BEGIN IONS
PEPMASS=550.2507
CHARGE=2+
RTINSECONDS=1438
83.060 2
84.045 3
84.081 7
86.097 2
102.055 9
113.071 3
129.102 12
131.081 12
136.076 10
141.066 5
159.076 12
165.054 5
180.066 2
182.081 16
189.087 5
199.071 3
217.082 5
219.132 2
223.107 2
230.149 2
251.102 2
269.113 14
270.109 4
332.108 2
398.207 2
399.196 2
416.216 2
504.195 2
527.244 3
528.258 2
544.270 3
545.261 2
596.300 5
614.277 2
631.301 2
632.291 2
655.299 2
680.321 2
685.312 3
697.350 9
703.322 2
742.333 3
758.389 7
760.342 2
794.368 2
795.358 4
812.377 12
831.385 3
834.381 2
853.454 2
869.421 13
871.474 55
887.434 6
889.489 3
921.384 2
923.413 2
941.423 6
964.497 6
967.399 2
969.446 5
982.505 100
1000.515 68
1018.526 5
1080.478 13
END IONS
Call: ASEDTKAQSY, 0.99
Precursor mass error: +3.6 ppm | Share of listed intensity explained: 30% | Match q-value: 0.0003
What each peak is: {"84.045": "Imm-E-H2O", "84.081": "Imm-K-NH3", "102.055": "Imm-E", "131.081": "a2", "136.076": "Imm-Y", "141.066": "b2-H2O", "159.076": "b2", "182.081": "y1", "251.102": "y2-H2O", "269.113": "y2", "270.109": "b3-H2O", "332.108": "int(SED)", "416.216": "int(DTKA)", "504.195": "b5", "596.300": "y5", "614.277": "b6-H2O", "632.291": "b6", "680.321": "y6-NH3", "685.312": "b7-H2O", "697.350": "y6", "703.322": "b7", "794.368": "y7-H2O", "795.358": "y7-NH3", "812.377": "y7", "831.385": "b8", "923.413": "y8-H2O", "941.423": "y8"}

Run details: The sample was sourced from Homo sapiens. Sample details: extract: MHC class I immunoprecipitated peptides. No digest: the peptides were measured without adding a protease. MS used: orbitrap.